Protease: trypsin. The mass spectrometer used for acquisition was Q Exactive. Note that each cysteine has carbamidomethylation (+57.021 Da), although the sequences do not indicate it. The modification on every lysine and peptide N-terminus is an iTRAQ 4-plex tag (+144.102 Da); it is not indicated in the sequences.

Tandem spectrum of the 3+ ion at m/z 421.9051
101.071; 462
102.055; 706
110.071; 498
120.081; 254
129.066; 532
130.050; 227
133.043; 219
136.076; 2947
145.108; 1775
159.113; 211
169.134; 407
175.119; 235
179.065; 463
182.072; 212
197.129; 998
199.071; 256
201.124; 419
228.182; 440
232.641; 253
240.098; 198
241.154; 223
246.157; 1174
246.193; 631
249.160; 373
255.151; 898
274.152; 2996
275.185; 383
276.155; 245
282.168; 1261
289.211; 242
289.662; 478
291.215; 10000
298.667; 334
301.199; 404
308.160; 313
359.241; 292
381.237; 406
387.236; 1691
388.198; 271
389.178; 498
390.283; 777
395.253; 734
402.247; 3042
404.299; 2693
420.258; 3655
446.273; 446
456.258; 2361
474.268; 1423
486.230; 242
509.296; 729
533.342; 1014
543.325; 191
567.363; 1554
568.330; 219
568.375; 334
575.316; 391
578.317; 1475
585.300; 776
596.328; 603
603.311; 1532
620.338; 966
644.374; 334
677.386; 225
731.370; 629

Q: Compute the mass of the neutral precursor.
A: Taking the proton mass 1.00728 off the m/z and then multiplying by 3 gives 1262.693 Da.

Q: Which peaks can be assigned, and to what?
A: y1 = 291.215, y2 = 420.258, y3 = 533.342, b1 = 274.152, b2 = 387.236, b3 = 474.268, b4 = 603.311, b5 = 731.370, y2-H2O = 402.247, y4-NH3 = 644.374, b3-H2O = 456.258, b4-H2O = 585.300, a1 = 246.157, a2 = 359.241, a3 = 446.273, a4 = 575.316, internal-LS = 201.124, Imm-Q = 101.071, Imm-E = 102.055, cleaved tag = 145.108

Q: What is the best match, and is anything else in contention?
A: ELSEQIEK, 99%